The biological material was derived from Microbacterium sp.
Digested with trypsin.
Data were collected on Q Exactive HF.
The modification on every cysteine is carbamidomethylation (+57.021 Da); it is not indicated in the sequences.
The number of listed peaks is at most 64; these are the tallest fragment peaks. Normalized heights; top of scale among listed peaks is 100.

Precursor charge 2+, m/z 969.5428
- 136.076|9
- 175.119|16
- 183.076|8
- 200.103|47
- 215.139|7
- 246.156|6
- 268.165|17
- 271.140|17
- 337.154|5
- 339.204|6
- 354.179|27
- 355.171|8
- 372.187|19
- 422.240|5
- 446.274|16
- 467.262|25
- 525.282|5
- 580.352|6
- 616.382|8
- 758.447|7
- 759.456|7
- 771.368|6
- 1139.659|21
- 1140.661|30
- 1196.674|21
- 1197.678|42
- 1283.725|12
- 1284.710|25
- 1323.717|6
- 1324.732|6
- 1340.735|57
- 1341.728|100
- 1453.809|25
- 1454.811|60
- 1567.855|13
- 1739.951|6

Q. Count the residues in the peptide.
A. Residue count: 21.

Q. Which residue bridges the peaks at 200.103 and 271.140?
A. That is a gap of 71.037, so it matches alanine (A) (residue mass 71.037).

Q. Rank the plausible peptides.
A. AQATIIGSGPNGLAAAVSLAR
ID confidence: firm

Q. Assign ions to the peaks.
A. 175.119 is y1, 246.156 is y2, 446.274 is y4, 616.382 is y6, 758.447 is y8, 1139.659 is y12, 1196.674 is y13, 1283.725 is y14, 1340.735 is y15, 1453.809 is y16, 200.103 is b2, 271.140 is b3, 372.187 is b4, 1323.717 is y15-NH3, 183.076 is b2-NH3, 354.179 is b4-H2O, 467.262 is b5-H2O, 580.352 is b6-H2O, 215.139 is int TI, 1324.732 is y15-NH3 isotope